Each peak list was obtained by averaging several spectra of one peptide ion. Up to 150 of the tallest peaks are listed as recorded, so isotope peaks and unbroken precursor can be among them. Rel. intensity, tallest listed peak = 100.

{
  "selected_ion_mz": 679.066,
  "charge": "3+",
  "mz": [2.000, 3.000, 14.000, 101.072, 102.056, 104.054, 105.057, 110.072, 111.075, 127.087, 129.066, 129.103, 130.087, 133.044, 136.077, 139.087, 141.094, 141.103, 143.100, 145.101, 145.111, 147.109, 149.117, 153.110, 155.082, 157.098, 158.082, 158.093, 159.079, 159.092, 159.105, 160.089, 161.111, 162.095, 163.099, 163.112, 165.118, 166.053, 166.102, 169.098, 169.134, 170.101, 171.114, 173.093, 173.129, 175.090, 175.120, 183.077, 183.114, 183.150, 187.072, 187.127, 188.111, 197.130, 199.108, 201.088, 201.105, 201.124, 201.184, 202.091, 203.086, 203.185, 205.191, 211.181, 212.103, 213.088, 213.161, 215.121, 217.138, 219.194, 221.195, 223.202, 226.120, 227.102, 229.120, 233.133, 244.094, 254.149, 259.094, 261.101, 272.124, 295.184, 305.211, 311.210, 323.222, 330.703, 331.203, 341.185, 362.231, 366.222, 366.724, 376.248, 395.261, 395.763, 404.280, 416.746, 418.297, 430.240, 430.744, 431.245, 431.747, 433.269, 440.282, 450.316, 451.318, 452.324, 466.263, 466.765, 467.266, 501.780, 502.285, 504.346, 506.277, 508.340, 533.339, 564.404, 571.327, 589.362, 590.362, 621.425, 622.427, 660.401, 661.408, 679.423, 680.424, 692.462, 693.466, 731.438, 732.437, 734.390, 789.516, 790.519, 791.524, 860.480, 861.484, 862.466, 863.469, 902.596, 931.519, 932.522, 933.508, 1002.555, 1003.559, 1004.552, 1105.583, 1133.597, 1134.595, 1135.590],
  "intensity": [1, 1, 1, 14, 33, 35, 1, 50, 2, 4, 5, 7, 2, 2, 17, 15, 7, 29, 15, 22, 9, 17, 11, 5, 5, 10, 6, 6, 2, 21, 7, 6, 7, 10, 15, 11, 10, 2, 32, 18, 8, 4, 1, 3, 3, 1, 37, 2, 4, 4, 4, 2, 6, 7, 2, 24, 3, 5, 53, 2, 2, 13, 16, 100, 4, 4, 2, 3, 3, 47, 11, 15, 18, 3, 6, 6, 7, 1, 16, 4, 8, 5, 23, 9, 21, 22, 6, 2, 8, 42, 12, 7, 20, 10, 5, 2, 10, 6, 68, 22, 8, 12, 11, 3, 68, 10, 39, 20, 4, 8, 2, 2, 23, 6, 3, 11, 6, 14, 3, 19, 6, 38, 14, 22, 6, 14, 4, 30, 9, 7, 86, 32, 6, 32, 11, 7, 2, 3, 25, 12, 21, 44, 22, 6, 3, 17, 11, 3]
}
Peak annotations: 451.318 is y1+ | 564.404 is y2+ | 621.425 is y3+ | 692.462 is y4+ | 789.516 is y5+ | 395.261 is y5++ | 902.596 is y6+ | 362.231 is b1+ | 433.269 is b2+ | 589.362 is b4+ | 660.401 is b5+ | 731.438 is b6+ | 860.480 is b7+ | 931.519 is b8+ | 1002.555 is b9+ | 1133.597 is b10+ | 504.346 is a3+ | 226.120 is internal PAG | 272.124 is internal AAE | 102.056 is Imm-E | 104.054 is Imm-M | 305.211 is intact tag | 105.057 is Imm-M iso1 | 395.763 is y5++ iso1 | 452.324 is y1+ iso1 | 590.362 is b4+ iso1 | 622.427 is y3+ iso1 | 661.408 is b5+ iso1 | 693.466 is y4+ iso1 | 732.437 is b6+ iso1 | 790.519 is y5+ iso1 | 791.524 is y5+ iso2 | 861.484 is b7+ iso1 | 932.522 is b8+ iso1 | 1003.559 is b9+ iso1 | 1004.552 is b9+ iso2 | 1134.595 is b10+ iso1 | 1135.590 is b10+ iso2
Candidate: (+304.21)-GAVGAAEAAMIPAGLK(+304.21) [0.99]
Modified residues: an iTRAQ 8-plex tag on the N-terminus and an iTRAQ 8-plex tag on K16
Matched intensity: 36%
Protein: Hexuronate transporter (exuT, P0AA78)
Protein positions: 106-121
Taxon: Escherichia coli
Order not fixed by the main ion series: V3-G4

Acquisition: Source organism: Escherichia coli. Fragmentation method: HCD.